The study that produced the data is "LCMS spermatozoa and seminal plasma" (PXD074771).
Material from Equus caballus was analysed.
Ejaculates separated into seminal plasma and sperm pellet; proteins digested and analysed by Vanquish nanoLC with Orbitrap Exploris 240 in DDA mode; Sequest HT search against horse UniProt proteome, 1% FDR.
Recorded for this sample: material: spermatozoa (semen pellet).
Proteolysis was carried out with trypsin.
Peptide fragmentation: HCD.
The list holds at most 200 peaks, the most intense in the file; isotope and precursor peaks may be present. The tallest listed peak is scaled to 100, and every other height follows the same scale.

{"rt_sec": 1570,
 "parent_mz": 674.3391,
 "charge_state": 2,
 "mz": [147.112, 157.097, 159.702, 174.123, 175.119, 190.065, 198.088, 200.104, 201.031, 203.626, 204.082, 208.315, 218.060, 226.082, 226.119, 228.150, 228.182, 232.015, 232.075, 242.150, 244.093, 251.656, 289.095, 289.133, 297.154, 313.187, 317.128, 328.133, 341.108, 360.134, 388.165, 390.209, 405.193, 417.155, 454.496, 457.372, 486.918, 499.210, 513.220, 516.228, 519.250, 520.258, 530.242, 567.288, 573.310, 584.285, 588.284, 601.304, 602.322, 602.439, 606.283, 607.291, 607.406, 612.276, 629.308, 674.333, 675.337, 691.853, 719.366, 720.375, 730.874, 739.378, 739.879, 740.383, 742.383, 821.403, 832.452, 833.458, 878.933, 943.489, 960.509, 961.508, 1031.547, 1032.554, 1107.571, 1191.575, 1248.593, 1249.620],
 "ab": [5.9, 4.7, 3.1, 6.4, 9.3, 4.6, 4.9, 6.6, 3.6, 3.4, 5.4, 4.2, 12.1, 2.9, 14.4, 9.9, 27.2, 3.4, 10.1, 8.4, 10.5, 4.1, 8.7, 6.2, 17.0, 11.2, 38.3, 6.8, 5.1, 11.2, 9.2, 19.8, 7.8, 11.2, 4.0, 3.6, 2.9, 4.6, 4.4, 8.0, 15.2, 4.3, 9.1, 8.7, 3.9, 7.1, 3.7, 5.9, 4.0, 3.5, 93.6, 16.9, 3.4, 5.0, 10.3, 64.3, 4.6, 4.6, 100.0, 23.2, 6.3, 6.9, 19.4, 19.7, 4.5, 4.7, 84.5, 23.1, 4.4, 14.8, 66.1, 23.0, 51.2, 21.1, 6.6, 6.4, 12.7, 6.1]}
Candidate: VGC(cam)AQLLSESQR (prob. 99%)
Formula: C54H94N18O20S
Calculated mass: 1346.6612 Da
Intensity explained: 74%
Backbone bonds with an ion: 10 of 11
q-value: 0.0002
Taxon: Equus caballus
Fragment ions:
175.12 y1+
390.21 y3+
519.25 y4+
606.28 y5+
719.37 y6+
832.45 y7+
960.51 y8+
1031.55 y9+
1191.58 y10+
1248.59 y11+
157.10 b2+
317.13 b3+
388.17 b4+
516.23 b5+
629.31 b6+
742.38 b7+
943.49 y8-NH3+
612.28 b6-NH3+
289.13 a3+
674.33 precursor++
190.07 internal GC(cam)-CO
200.10 internal AQ
204.08 internal C(cam)A-CO
218.06 internal GC(cam)
232.08 internal C(cam)A
242.15 internal QL
289.10 internal GC(cam)A
313.19 internal AQL
360.13 internal C(cam)AQ
417.16 internal GC(cam)AQ
520.26 y4+ isotope
607.29 y5+ isotope
720.38 y6+ isotope
833.46 y7+ isotope
961.51 y8+ isotope
1032.55 y9+ isotope